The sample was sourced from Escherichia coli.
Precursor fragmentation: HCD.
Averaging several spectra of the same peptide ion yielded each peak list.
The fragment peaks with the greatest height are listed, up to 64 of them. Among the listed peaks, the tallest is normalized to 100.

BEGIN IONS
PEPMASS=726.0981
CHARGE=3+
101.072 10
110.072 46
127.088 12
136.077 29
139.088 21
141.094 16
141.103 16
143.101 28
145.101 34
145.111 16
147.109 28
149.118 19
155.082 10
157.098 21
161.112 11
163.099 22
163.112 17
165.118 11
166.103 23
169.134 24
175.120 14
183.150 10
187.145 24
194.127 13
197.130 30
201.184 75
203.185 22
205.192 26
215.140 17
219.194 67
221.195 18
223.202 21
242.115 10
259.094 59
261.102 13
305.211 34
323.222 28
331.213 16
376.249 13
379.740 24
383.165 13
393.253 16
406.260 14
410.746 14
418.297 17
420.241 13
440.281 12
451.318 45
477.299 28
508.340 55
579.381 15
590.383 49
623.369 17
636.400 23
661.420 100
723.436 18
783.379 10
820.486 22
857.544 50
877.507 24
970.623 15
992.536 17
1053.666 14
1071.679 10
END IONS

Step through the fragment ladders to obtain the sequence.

For the precursor at m/z 726.0981 in charge state 3+, the neutral mass is 2175.272 Da.

Stepping through the y ions from the C-terminus, beginning from water plus a proton (19.018):
y1 451.318: +432.300 = K(+304.21)
y2 508.340: +57.022 = G
y3 579.381: +71.041 = A
y4 636.400: +57.019 = G
y5 723.436: +87.036 = S
y6 820.486: +97.050 = P
y7 877.507: +57.021 = G
y8 992.536: +115.029 = D
Gap between the last y ion and the whole peptide (MH+): 1183.74 = residues not identified by this step

b series read N-terminus first; origin at a proton (1.007):
b1 406.260: +405.253 = T with the terminal +304.21
b2 477.299: +71.039 = A
b3 590.383: +113.084 = L/I
b4 661.420: +71.037 = A
b6 857.544: +196.124 = a mass that would fit P + V
b7 970.623: +113.079 = L/I
b8 1071.679: +101.056 = T

Joining the ladders at b 1071.679 and y 992.536: 113.07 = L/I

So far the sequence reads (+304.21)-TALA[196.124 Da]LTLDGPSGAGK(+304.21), with masses in place of the unread parts. Read L as L or I.

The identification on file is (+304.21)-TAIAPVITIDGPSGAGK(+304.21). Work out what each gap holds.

196.124: PV, 196.121 by calculation
Its calculated mass is 2175.272 Da, and the precursor gives 2175.272.

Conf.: secure, 99%
Assignments: 242.115: internal-GPS, 305.211: cleaved tag, 406.260: b_1, 410.746: y_6^2+, 451.318: y_1, 477.299: b_2, 508.340: y_2, 579.381: y_3, 590.383: b_3, 636.400: y_4, 661.420: b_4, 723.436: y_5, 820.486: y_6, 857.544: b_6, 877.507: y_7, 970.623: b_7, 992.536: y_8, 1053.666: b_8-H2O, 1071.679: b_8